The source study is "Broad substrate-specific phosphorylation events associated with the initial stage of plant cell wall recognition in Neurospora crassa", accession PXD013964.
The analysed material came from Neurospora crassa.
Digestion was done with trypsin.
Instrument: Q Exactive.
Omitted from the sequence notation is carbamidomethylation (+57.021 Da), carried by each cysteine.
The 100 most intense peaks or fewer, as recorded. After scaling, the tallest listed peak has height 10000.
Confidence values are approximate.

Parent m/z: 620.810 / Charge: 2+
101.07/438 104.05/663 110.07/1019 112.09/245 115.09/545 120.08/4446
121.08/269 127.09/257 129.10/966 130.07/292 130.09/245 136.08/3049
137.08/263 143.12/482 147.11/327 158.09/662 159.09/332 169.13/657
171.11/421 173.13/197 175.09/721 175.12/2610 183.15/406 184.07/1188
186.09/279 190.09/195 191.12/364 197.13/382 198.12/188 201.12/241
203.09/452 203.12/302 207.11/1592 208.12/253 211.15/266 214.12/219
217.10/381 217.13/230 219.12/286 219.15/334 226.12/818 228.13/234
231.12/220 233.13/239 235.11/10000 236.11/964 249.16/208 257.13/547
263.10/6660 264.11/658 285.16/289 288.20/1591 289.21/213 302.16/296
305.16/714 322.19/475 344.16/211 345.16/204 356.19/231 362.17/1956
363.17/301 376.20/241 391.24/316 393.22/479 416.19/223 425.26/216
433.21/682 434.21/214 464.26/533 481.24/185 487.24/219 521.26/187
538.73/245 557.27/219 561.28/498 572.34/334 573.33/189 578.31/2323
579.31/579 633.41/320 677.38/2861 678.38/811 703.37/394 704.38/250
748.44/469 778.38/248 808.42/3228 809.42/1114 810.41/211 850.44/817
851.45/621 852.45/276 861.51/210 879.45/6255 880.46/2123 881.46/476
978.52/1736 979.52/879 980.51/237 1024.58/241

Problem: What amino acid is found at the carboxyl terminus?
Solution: R = arginine.

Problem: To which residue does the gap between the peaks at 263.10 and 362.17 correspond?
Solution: The separation is 99.07, consistent with valine (V) at residue mass 99.07.

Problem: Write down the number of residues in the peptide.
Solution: The peptide has 11 residues.

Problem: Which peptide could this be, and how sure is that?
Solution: DFVAMVNAAFR, near certain

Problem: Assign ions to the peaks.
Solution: 104.05 -> immonium M, 112.09 -> immonium R-NH3, 120.08 -> immonium F, 121.08 -> immonium F 13C, 143.12 -> int(VA-CO), 158.09 -> y1-NH3, 171.11 -> int(VA), 175.12 -> y1, 186.09 -> int(NA), 191.12 -> int(AF-CO), 203.09 -> int(AM), 203.12 -> int(MV-CO), 214.12 -> int(VN), 219.12 -> int(AF), 231.12 -> int(MV), 235.11 -> a2, 236.11 -> a2 13C, 257.13 -> int(NAA), 263.10 -> b2, 264.11 -> b2 13C, 305.16 -> y2-NH3, 322.19 -> y2, 344.16 -> b3-H2O, 345.16 -> int(MVN), 356.19 -> int(VNAA), 362.17 -> b3, 363.17 -> b3 13C, 376.20 -> y3-NH3, 393.22 -> y3, 433.21 -> b4, 434.21 -> b4 13C, 464.26 -> y4, 561.28 -> y5-NH3, 578.31 -> y5, 579.31 -> y5 13C, 677.38 -> y6, 678.38 -> y6 13C, 808.42 -> y7, 809.42 -> y7 13C, 879.45 -> y8, 880.46 -> y8 13C, 881.46 -> y8 13C2, 978.52 -> y9, 979.52 -> y9 13C